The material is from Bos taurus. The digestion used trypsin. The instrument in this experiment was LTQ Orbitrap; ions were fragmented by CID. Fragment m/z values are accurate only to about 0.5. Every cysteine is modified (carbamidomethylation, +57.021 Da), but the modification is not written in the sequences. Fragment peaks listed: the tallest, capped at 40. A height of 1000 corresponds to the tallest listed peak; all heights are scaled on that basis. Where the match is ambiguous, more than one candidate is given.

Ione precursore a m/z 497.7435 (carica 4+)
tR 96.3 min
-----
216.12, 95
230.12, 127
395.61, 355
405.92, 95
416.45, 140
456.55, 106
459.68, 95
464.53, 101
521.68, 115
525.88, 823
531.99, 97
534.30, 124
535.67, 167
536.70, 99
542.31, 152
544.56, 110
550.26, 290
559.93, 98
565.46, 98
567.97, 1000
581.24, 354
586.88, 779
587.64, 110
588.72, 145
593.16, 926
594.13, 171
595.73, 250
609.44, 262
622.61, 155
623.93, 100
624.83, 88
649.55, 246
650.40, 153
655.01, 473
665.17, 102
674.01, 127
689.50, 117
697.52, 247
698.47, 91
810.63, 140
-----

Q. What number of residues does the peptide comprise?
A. 16 residues.

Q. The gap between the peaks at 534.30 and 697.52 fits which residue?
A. A gap of 163.22 fits tyrosine (Y), residue mass 163.06.

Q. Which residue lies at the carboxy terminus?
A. K, lysine.

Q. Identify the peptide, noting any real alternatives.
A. TKPADEEM[Oxidation]LFIYSHYK (prob. 0.99)

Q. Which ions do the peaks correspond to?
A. 534.30 = y4 | 697.52 = y5 | 810.63 = y6 | 405.92 = y6^2+ | 609.44 = y9^2+ | 674.01 = y10^2+ | 230.12 = b2 | 459.68 = b8^2+ | 698.47 = y5 13C

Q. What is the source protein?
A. Acyl-CoA-binding protein (DBI, P07107), residues 18 to 33.

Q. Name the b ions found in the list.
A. b2 and b8.

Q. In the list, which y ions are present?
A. y4, y5, y6, y9 and y10.

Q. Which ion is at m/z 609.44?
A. At m/z 609.44 the ion is y9^2+, which denotes the last 9 residues (MLFIYSHYK), charge 2+.